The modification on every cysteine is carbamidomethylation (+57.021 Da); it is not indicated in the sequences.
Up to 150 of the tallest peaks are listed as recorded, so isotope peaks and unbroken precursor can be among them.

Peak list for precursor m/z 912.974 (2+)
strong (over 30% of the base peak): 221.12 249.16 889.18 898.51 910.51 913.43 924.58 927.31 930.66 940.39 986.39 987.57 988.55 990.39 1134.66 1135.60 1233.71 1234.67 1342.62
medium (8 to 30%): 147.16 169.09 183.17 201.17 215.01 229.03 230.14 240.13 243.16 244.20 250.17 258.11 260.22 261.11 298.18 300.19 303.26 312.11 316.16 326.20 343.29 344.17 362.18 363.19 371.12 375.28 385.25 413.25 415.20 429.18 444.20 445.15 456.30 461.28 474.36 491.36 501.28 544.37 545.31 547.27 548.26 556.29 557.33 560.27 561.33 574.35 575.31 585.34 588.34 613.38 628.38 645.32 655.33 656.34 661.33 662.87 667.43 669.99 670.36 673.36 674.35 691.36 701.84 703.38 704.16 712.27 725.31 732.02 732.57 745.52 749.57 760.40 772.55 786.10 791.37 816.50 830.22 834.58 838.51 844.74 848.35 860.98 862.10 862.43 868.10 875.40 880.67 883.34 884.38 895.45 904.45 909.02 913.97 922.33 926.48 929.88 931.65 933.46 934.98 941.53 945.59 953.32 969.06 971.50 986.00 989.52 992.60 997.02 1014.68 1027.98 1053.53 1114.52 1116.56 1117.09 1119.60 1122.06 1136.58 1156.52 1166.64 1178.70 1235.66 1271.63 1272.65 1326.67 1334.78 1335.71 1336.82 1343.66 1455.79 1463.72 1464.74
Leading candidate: TFLETVFGNLDNVDIK (confidence 99%)
Modifications: none
Chemical formula: C83H129N19O27
Calculated mass: 1823.9305 Da
Explained intensity: 29%
Bonds covered: 14 of 15
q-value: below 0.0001
Organism: Nitrosopumilus maritimus
Precursor neutral mass: 1823.933 Da
Order not fixed by the main ion series: T1-F2
Fragment annotation:
| m/z | ion |
|---|---|
| 1134.66 | y10 |
| 930.66 | y8 |
| 987.57 | y9 |
| 249.16 | b2 |
| 988.55 | y9 isotope |
| 221.12 | a2 |
| 1233.71 | y11 |
| 574.35 | b5-H2O |
| 673.36 | b6-H2O |
| 1334.78 | y12 |
| 260.22 | y2 |
| 703.38 | y6 |
| 588.34 | y5 |
| 147.16 | y1 |
| 931.65 | y8 isotope |
| 375.28 | y3 |
| 1335.71 | y12 isotope |
| 362.18 | b3 |
| 895.45 | b8 |
| 474.36 | y4 |
| 816.50 | y7 |
| 691.36 | b6 |
| 456.30 | y4-H2O |
| 1463.72 | y13 |
| 674.35 | b6-H2O isotope |
| 575.31 | b5-H2O isotope |
| 732.57 | y13^2+ |
| 491.36 | b4 |
| 838.51 | b7 |

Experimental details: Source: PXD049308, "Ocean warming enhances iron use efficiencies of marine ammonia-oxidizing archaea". Sample species: Nitrosopumilus maritimus SCM1. Sample conditions: strain: SCM1; material: whole cells; medium: trace metal clean medium with 1 mM ammonia. Digestion: trypsin. Spectra were acquired on Orbitrap Fusion. MS2 resolution: low (0.5 m/z tolerance).